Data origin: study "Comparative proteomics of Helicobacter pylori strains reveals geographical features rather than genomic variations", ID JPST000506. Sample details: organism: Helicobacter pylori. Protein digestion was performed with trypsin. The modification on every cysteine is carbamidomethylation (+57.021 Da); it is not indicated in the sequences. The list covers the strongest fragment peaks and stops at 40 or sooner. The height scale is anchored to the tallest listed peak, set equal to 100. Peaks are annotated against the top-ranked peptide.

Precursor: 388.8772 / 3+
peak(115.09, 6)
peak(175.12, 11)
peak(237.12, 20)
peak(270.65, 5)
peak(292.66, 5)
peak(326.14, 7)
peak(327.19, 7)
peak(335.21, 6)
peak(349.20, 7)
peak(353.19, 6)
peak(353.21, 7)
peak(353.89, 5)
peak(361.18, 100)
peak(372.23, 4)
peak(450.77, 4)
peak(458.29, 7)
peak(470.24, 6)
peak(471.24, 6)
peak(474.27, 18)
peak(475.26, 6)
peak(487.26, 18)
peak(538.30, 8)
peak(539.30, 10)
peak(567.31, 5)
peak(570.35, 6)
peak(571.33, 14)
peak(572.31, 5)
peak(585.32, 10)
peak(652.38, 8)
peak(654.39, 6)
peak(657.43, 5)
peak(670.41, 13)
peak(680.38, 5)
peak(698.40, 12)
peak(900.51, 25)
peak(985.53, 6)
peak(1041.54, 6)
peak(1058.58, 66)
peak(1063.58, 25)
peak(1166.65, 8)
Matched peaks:
458.29	y(4)
657.43	y(6)
900.51	y(8)
1063.58	y(9)
237.12	a(2)
Call: TYDQAKPTIK
Estimated probability: 55%
Measured neutral mass: 1163.610 Da